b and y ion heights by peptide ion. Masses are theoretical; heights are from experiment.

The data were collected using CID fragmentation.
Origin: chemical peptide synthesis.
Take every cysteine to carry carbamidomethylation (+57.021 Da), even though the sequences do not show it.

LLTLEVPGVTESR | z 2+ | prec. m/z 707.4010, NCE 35
227.18 2 b_2
262.15 2 y_2
328.22 3 b_3
391.19 2 y_3
441.31 2 b_4
492.24 9 y_4
543.79 1 y_10²⁺
570.35 9 b_5
591.31 2 y_5
594.32 10 y_11²⁺
648.33 4 y_6
650.86 5 y_12²⁺
669.42 39 b_6
745.38 100 y_7
766.47 2 b_7
823.49 1 b_8
844.45 27 y_8
922.56 10 b_9
973.49 19 y_9
1023.61 2 b_10
1086.58 5 y_10
1152.65 2 b_11
1187.63 6 y_11

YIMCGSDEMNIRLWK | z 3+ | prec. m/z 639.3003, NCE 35
277.15 6 b_2
545.30 2 y_8²⁺
568.23 1 b_4
602.38 1 y_4
674.84 9 y_11²⁺
754.85 19 y_12²⁺
820.37 100 y_13²⁺
876.92 4 y_14²⁺

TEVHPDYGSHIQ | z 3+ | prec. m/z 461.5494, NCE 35
147.08 3 y_1
199.11 3 y_3²⁺
231.10 19 b_2
260.16 3 y_2
340.16 3 b_6²⁺
421.69 3 b_7²⁺
450.20 8 b_8²⁺
467.22 2 b_4
484.25 1 y_4
527.24 8 y_9²⁺
541.27 5 y_5
562.24 14 b_10²⁺
576.78 100 y_10²⁺
618.79 7 b_11²⁺
641.30 35 y_11²⁺
704.34 7 y_6
819.36 2 y_7
916.42 20 y_8

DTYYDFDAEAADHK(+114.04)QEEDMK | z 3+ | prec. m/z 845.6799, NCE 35
278.15 4 y_2
380.15 7 b_3
393.18 1 y_3
522.22 2 y_4
543.21 4 b_4
579.76 4 y_8²⁺
637.28 2 y_9²⁺
651.27 1 y_5
658.24 4 b_5
672.80 4 y_10²⁺
708.31 5 y_11²⁺
772.84 4 y_12²⁺
779.32 2 y_6
805.30 4 b_6
808.35 21 y_13²⁺
865.87 28 y_14²⁺
878.86 1 b_14²⁺
920.33 1 b_7
939.40 55 y_15²⁺
996.92 70 y_16²⁺
1007.41 1 b_16²⁺
1021.46 7 y_7
1071.93 2 b_17²⁺
1078.45 100 y_17²⁺
1120.41 5 b_9
1129.44 6 b_18²⁺
1158.52 2 y_8
1159.98 48 y_18²⁺
1194.96 2 b_19²⁺

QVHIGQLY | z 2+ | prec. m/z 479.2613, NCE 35
182.08 95 y_1
228.13 5 b_2
295.17 46 y_2
332.18 7 b_6²⁺
365.19 10 b_3
365.70 15 y_6²⁺
388.72 84 b_7²⁺
423.22 2 y_3
535.30 3 b_5
593.33 9 y_5
663.36 47 b_6
730.39 17 y_6
776.44 100 b_7

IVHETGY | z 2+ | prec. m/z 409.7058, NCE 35
182.08 78 y_1
213.16 6 b_2
239.10 38 y_2
240.13 3 b_4²⁺
319.17 5 b_6²⁺
340.15 8 y_3
350.22 20 b_3
353.16 3 y_6²⁺
469.19 4 y_4
479.26 13 b_4
580.31 40 b_5
606.25 22 y_5
637.33 100 b_6
705.32 10 y_6

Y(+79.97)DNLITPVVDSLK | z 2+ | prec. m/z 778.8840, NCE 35
359.06 2 b_2
462.26 4 y_4
473.11 3 b_3
561.32 3 y_5
586.19 26 b_4
699.27 51 b_5
757.45 36 y_7
800.32 6 b_6
858.49 100 y_8
971.58 23 y_9
996.44 1 b_8
1084.66 3 y_10
1095.51 2 b_9

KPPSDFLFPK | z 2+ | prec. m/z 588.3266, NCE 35
226.15 5 b_2
244.17 9 y_2
391.23 2 y_3
475.75 6 y_8²⁺
515.27 1 b_9²⁺
524.28 100 y_9²⁺
525.27 48 b_5
651.39 8 y_5
785.42 2 b_7
853.45 2 y_7
932.49 17 b_8
950.50 29 y_8
1047.55 14 y_9

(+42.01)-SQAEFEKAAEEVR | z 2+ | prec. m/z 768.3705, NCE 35
258.11 13 b_2
274.19 12 y_2
329.15 34 b_3
401.72 4 y_7²⁺
403.23 14 y_3
458.19 35 b_4
466.25 1 y_8²⁺
502.74 1 b_9²⁺
532.27 19 y_4
539.78 20 y_9²⁺
567.26 3 b_10²⁺
603.31 50 y_5
604.30 25 y_10²⁺
605.26 20 b_5
631.78 2 b_11²⁺
639.82 35 y_11²⁺
674.35 100 y_6
681.31 12 b_12²⁺
703.85 19 y_12²⁺
734.30 23 b_6
802.44 66 y_7
862.39 6 b_7
931.48 55 y_8
933.43 17 b_8
1004.47 9 b_9
1078.55 70 y_9
1133.51 6 b_10
1207.60 24 y_10
1262.55 3 b_11
1278.63 15 y_11
1361.62 5 b_12
1406.69 1 y_12

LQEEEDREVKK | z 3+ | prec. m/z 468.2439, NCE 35
147.11 2 y_1
242.15 14 b_2
330.21 1 y_5²⁺
371.19 2 b_3
387.73 7 y_6²⁺
450.71 4 b_7²⁺
452.25 2 y_7²⁺
516.77 5 y_8²⁺
581.29 100 y_9²⁺
629.28 4 b_5
645.32 21 y_10²⁺
1128.52 2 b_9

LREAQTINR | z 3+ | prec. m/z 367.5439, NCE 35
175.12 11 y_1
252.15 22 y_4²⁺
270.19 11 b_2
289.16 61 y_2
299.67 100 b_5²⁺
350.19 61 b_6²⁺
351.70 22 y_6²⁺
402.25 39 y_3
406.73 17 b_7²⁺
463.76 17 b_8²⁺
470.27 11 b_4
494.27 17 y_8²⁺
503.29 67 y_4
598.33 11 b_5
699.38 6 b_6

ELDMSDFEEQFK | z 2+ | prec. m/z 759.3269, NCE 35
243.13 3 b_2
294.18 12 y_2
358.16 8 b_3
422.24 11 y_3
471.71 19 y_7²⁺
489.20 6 b_4
515.23 3 y_8²⁺
551.28 36 y_4
576.23 7 b_5
580.75 11 y_9²⁺
638.26 12 y_10²⁺
680.33 40 y_5
691.26 10 b_6
694.81 10 y_11²⁺
827.39 42 y_6
838.33 6 b_7
942.42 52 y_7
967.37 8 b_8
1029.45 100 y_8
1096.41 8 b_9
1160.49 12 y_9
1224.47 6 b_10
1275.52 30 y_10
1371.54 7 b_11

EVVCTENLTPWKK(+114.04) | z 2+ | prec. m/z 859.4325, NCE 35
261.16 6 y_1
328.19 2 b_3
389.25 12 y_2
488.22 2 b_4
575.33 4 y_3
615.83 3 y_9²⁺
672.38 100 y_4
695.84 25 y_10²⁺
718.31 2 b_6
745.38 26 y_11²⁺
773.43 36 y_5
794.91 12 y_12²⁺
832.35 15 b_7
886.51 7 y_6
945.43 8 b_8
1000.56 8 y_7
1046.48 23 b_9
1129.60 6 y_8
1230.65 8 y_9
1329.61 2 b_11
1390.68 7 y_10
1457.71 4 b_12
1489.75 1 y_11